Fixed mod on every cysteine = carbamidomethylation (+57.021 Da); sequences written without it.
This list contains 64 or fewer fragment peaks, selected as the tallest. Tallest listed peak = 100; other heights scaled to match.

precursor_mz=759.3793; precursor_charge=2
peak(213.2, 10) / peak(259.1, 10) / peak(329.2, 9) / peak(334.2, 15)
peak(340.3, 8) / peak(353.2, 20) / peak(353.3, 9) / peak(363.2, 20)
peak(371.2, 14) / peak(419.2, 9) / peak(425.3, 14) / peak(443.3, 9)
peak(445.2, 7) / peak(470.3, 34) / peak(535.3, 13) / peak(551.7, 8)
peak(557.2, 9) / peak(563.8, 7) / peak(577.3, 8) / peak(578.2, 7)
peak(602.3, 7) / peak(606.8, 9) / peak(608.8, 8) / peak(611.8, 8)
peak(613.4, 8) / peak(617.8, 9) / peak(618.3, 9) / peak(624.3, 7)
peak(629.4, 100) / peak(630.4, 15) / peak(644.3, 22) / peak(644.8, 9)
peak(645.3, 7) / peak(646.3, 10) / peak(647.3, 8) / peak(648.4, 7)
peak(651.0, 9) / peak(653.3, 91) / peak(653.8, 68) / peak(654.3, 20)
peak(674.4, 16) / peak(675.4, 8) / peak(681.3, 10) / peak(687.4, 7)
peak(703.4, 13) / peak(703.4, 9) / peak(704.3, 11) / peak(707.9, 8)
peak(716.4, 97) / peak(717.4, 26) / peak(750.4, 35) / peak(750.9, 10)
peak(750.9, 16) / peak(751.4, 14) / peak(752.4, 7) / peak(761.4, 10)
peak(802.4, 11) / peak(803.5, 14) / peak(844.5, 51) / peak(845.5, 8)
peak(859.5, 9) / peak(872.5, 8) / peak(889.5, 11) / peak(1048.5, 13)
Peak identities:
y3: 419.2
y5: 629.4
y6: 716.4
y7: 844.5
y9: 1048.5
y11^2: 617.8
y12^2: 653.3
b2: 213.2
b5: 470.3
b7: 674.4
b8: 802.4
b9: 889.5
b9-NH3: 872.5
precursor-H2O^2: 750.4
y5 M+1: 630.4
b7 M+1: 675.4
y6 M+1: 717.4
y7 M+1: 845.5
Best candidate: LVAGEGFQSPLEDR (0.99)
Mods: none
Precursor error: -5.3 ppm
Matched intensity: 51%
Bond coverage: 7 of 13
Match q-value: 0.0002
From protein: Glucose-signaling factor 2 (GSF2, Q04697)
Species: Saccharomyces cerevisiae
Cleavage: one end was not made by the enzyme

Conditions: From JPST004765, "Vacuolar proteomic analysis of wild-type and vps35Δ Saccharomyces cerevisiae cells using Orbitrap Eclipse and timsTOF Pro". The sample derives from Saccharomyces cerevisiae. The sample: strain: BY4741; material: isolated vacuoles; genotype: wild type; time: stationary phase. The peptides come from proteins digested with trypsin. Fragment m/z values are accurate only to about 0.5.